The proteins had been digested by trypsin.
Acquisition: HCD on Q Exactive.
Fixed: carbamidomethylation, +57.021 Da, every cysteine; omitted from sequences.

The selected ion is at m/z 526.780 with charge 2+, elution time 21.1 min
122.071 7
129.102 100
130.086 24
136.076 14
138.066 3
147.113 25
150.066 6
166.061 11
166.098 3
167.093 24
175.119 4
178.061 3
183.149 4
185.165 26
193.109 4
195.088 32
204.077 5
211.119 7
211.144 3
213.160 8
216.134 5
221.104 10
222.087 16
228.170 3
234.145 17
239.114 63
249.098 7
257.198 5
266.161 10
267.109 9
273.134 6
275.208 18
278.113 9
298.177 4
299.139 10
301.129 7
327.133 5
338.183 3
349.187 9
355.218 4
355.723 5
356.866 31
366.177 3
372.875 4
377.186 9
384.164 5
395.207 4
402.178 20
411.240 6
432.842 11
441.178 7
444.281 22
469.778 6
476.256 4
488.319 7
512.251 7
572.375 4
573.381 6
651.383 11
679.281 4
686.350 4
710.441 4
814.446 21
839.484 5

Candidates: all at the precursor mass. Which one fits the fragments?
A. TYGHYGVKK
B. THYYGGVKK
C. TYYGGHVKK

Final answer: B, THYYGGVKK.

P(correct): 0.99
Peak labels:
  147.113 y1
  275.208 y2
  488.319 y5
  651.383 y6
  814.446 y7
  476.256 y8 2+
  239.114 b2
  402.178 b3
  679.281 b6
  129.102 y1-H2O
  130.086 y1-NH3
  257.198 y2-H2O
  221.104 b2-H2O
  384.164 b3-H2O
  211.119 a2
  278.113 int. YGG
  441.178 int. YYGG
  136.076 immonium Y